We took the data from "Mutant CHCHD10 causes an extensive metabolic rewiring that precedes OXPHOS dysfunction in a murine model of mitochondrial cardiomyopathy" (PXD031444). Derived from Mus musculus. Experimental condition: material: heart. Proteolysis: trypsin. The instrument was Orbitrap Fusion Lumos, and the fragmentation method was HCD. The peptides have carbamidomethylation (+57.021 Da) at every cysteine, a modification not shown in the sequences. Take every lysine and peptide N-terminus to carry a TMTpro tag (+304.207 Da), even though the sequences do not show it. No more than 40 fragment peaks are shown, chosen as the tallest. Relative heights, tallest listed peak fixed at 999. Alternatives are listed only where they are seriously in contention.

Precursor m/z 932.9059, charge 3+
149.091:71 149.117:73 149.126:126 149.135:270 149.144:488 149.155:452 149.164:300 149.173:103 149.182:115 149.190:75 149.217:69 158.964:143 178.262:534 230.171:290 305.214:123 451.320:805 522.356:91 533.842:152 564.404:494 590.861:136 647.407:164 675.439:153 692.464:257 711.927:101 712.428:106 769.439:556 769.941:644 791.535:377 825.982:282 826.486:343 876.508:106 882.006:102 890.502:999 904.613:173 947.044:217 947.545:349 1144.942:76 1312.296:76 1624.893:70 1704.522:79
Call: SKLENLEDLEIIVQLK
Confidence: almost certain, 99%
Modified residues: only the fixed ones
Matched intensity: 63%
Cleavages seen: 12 of 15
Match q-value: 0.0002
Organism: Mus musculus
Precursor neutral mass: 2795.696 Da
Order not shown by the fragments: S1-E4
Labelled peaks: y1 (451.320), y2 (564.404), y3 (692.464), y4 (791.535), y5 (904.613), b4^2 (533.842), b5^2 (590.861), b6^2 (647.407), b7^2 (711.927), b8^2 (769.439), b9^2 (825.982), b10^2 (890.502), b11^2 (947.044), y3-NH3 (675.439), whole tag (305.214), b7^2 isotope (712.428), b8^2 isotope (769.941), b9^2 isotope (826.486), b11^2 isotope (947.545)